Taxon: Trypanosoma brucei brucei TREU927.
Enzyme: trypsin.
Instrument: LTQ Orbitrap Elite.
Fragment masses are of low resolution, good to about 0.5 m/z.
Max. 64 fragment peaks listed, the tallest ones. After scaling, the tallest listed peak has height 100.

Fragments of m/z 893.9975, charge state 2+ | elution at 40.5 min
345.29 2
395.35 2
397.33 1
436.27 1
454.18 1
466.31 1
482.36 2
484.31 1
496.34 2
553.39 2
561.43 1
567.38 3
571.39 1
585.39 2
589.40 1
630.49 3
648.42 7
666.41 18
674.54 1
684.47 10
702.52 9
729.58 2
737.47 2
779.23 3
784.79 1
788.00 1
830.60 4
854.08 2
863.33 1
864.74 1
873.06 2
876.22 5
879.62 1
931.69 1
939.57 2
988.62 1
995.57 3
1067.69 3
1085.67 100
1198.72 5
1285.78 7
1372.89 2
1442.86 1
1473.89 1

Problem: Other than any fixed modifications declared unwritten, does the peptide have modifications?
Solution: Nope.

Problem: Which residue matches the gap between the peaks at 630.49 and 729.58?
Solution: They sit 99.09 apart, and that matches valine (V) (residue mass 99.07).

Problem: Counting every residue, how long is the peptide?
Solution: It contains 18 residues.

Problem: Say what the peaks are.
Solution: 345.29 -> y(3), 630.49 -> y(6), 729.58 -> y(7), 830.60 -> y(8), 1085.67 -> y(11), 1198.72 -> y(12), 1285.78 -> y(13), 702.52 -> b(7), 1442.86 -> b(15), 1067.69 -> y(11)-H2O, 779.23 -> y(16)-H2O 2+, 684.47 -> b(7)-H2O, 939.57 -> b(10)-H2O

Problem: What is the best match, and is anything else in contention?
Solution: LVTTSSLPGTTVDAVAVR, very strong, 99%

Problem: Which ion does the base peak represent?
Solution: The signal at m/z 1085.67 corresponds to y(11), namely the last 11 residues (PGTTVDAVAVR), charge 1+.

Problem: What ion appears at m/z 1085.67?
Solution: m/z: 1085.67 | Ion: y(11) | Description: the last 11 residues (PGTTVDAVAVR), charge 1+

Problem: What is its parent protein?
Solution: Uncharacterized protein (Tb06.4M18.770, Q584S1), residues 621 to 638.